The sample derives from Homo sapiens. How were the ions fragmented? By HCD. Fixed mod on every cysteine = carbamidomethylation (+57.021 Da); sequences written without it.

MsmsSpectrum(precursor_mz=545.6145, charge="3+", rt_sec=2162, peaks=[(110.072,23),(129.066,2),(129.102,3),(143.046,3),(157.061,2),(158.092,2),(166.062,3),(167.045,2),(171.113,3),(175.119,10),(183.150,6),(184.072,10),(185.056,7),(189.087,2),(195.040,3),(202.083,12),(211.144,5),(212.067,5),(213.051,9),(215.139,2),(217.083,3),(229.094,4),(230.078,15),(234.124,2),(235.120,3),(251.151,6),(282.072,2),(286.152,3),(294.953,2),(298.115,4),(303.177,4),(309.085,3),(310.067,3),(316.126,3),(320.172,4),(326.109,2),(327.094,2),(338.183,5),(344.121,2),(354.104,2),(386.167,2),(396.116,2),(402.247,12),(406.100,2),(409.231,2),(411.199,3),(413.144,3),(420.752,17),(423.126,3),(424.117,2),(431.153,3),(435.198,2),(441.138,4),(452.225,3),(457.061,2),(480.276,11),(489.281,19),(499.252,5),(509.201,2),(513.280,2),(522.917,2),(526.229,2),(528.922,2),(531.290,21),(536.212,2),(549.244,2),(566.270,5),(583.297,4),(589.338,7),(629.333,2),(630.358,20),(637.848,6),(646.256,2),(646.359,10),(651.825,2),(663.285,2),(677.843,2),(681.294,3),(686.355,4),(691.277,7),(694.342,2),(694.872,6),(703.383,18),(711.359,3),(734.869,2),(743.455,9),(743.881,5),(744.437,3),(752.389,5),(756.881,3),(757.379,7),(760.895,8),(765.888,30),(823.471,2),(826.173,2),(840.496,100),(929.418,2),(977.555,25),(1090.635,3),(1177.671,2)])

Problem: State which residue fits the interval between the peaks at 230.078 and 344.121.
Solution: The gap is 114.043, which matches asparagine (N), residue mass 114.043.

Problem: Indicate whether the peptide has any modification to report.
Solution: No modification to report.

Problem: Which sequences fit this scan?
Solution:
1. NDNNSIHPLVEVQR, 0.99

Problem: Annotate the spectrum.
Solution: {"840.496": "y7", "977.555": "y8", "110.072": "Imm-H", "531.290": "y4", "630.358": "y5", "489.281": "y8(2+)", "703.383": "y12(2+)", "420.752": "y7(2+)", "230.078": "b2", "202.083": "a2", "402.247": "y3", "480.276": "y8-18(2+)", "646.359": "y11(2+)", "175.119": "y1", "213.051": "b2-17", "760.895": "y13(2+)", "589.338": "y10(2+)", "183.150": "int. PL-28", "251.151": "int. IH", "637.848": "y11-17(2+)", "694.872": "y12-17(2+)", "212.067": "b2-18", "211.144": "int. PL", "752.389": "y13-17(2+)", "338.183": "int. SIH", "229.094": "int. NN", "303.177": "y2", "320.172": "int. SIH-18", "441.138": "b4-17", "235.120": "int. HP", "452.225": "int. NSIH", "1090.635": "y9", "286.152": "y2-17", "316.126": "a3", "431.153": "int. DNNS", "344.121": "b3", "513.280": "y4-18", "327.094": "b3-17", "823.471": "y7-17", "158.092": "y1-17", "326.109": "b3-18", "1177.671": "y10"}

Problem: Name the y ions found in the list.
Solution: y1, y2, y3, y4, y5, y7, y8, y9, y10, y11, y12 and y13.